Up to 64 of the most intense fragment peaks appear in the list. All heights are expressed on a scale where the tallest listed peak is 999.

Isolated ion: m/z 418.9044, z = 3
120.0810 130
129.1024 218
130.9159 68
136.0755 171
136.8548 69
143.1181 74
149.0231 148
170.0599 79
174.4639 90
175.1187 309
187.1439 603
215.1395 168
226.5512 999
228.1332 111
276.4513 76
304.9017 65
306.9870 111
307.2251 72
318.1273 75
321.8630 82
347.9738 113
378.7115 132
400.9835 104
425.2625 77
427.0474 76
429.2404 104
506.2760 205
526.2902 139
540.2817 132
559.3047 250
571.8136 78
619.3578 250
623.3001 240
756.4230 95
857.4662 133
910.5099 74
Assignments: y1 175.1187; y5 619.3578; y4 506.2760; y7 857.4662; y6^2+ 378.7115; b2 228.1332; y7^2+ 429.2404; y6 756.4230
Hits:
1. LNGITHITVMR (confidence 0.99)
Modifications: none | Error: -0.0 ppm | Share of listed intensity explained: 23% | Cleavages seen: 6 of 10 | Protein: Cytochrome P450 (FOMPIDRAFT_132141, S8F2E8) | Order taken from the database: L1-N2, G3-I4, T8-M10

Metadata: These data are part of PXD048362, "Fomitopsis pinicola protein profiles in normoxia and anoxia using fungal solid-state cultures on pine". Biological source: Fomitopsis pinicola. Peptides were generated by digestion with trypsin. The peptides were measured on Orbitrap Exploris 480.